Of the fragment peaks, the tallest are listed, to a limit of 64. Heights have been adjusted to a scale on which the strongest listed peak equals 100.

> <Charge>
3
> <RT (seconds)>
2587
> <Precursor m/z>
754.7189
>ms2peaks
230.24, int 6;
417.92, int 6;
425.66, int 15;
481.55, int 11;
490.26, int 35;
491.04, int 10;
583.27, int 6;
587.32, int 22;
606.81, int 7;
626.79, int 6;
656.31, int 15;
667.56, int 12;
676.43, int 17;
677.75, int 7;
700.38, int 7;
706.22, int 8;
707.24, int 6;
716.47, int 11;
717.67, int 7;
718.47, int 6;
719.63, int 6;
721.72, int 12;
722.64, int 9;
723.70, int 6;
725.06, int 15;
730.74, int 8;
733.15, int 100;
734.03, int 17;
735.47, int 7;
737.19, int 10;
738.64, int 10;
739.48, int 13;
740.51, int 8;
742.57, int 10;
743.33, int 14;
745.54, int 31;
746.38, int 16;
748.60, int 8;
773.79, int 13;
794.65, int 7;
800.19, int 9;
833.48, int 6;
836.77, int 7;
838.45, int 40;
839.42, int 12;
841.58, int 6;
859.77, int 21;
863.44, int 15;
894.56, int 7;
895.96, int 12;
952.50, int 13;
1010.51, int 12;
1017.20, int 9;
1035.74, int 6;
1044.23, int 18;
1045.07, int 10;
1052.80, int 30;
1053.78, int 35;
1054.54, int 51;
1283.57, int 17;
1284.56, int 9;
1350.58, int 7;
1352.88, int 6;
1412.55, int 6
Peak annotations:
y6++	425.66
y7++ +E	490.26
y9++ +AD	583.27
y10++ +S	626.79
y11++ +F	700.38
y12++ +F	773.79
y13++ +E	838.45
y14++ +D	895.96
y15++ +I	952.50
b3 +[TMT6plex]-EID	587.32
b4 +E	716.47
b5 +F	863.44
b6 +F	1010.51
b9 +SAD	1283.57
b10 +E	1412.55
y5-H2O	745.54
y6-NH3	833.48
b15-H2O++	1035.74
y5-H2O iso1	746.38
b9 iso1	1284.56
Candidate sequences:
  [TMT6plex]-EIDEFFSADESGSSK[TMT6plex]R, 99%
Monoisotopic mass: 2261.1218 Da | Precursor mass error: +5.8 ppm | Matched intensity: 33% | Species: Mus musculus | Neutral mass: 2261.135 Da | Order not fixed by the main ion series: A8-D9, S11-R16

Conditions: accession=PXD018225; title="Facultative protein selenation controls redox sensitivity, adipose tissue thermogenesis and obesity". Material from Mus musculus was analysed. The study developed a mass spectrometric method to detect selenium incorporated into proteins in place of sulfur, focusing on thermogenic adipose tissue in mice. It examined facultative selenocysteine incorporation at cysteine sites such as UCP1 C253 and the effect of dietary selenium supplementation. Proteins were subjected to digestion with trypsin. The instrument was LTQ Orbitrap Velos, and the fragmentation method was CID. Fragments were measured at unit resolution, so match them within 0.5 m/z.